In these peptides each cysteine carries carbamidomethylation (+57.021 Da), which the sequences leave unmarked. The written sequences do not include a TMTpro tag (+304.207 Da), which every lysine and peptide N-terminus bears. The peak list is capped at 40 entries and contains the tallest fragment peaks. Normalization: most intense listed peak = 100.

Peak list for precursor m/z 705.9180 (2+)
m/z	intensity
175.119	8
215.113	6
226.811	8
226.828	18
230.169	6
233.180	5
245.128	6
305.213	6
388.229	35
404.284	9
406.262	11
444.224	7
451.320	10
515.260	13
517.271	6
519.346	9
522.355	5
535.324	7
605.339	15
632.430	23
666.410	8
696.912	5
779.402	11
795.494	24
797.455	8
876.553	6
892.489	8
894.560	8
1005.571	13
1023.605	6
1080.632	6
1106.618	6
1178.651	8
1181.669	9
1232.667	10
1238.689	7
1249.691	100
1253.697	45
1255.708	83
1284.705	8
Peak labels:
388.229 → y4
795.494 → b4
632.430 → b3
1005.571 → y9
406.262 → b1
779.402 → y7
519.346 → b2
175.119 → y1
894.560 → b5
892.489 → y8
1023.605 → b6
1080.632 → b7
305.213 → cleaved tag
876.553 → b5-H2O
215.113 → y2-NH3
517.271 → y5
696.912 → precursor-H2O(2+)
Best candidate: TLLYVEGVGR (confidence 99%)
Formula: C58[13C]7H108N14[15N]2O18 | Theoretical neutral mass: 1409.8203 Da | Explained intensity: 32% | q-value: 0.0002 | Residues whose order the peaks leave open: V8-G9

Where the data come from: Cleavage enzyme: trypsin. The experiment used Orbitrap Fusion Lumos as its mass spectrometer.